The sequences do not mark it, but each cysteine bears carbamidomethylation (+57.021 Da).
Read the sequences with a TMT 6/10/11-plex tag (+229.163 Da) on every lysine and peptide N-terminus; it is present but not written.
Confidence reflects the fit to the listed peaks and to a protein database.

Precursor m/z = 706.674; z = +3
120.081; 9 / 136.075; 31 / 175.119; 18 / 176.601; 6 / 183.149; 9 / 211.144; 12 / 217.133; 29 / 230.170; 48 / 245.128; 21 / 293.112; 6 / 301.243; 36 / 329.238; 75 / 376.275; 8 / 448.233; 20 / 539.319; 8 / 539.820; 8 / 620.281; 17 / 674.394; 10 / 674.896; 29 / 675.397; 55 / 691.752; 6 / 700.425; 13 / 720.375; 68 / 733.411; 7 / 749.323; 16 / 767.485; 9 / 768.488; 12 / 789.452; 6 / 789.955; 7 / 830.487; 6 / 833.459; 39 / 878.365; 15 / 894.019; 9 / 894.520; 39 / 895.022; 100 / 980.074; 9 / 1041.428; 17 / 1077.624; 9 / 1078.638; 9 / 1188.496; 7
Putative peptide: LDFDIPFYEEGDAMAR
Certainty: 99%
Also possible: n/a
Theoretical neutral mass: 2116.9978 Da | Bond coverage: 9 of 15 | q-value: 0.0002 | Protein match: NADH-quinone oxidoreductase subunit D (nuoD, A0ABX6NP24) | Residues: 278-293 | Species: Oceanidesulfovibrio marinus | Neutral mass: 2117.000 Da | Residues the ladder does not order: L1-D4, G11-D12, A13-A15
Peaks accounted for: 720.375 [b4]; 230.170 [whole tag]; 833.459 [b5]; 136.075 [imm(Y)]; 448.233 [y4]; 175.119 [y1]; 620.281 [y6]; 1041.428 [y9]; 749.323 [y7]; 878.365 [y8]; 120.081 [imm(F)]; 1188.496 [y10]

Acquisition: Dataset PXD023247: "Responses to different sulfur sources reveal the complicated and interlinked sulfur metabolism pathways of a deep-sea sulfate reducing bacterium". Derived from Oceanidesulfovibrio marinus. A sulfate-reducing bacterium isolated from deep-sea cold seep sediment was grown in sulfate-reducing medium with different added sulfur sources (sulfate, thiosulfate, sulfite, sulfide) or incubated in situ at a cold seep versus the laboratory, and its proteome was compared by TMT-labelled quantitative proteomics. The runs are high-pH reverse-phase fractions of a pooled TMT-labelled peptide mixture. Recorded for this sample: run type: fraction series; strain: CS1; material: cells. Protein cleavage by trypsin. Acquisition: HCD on Q Exactive Plus.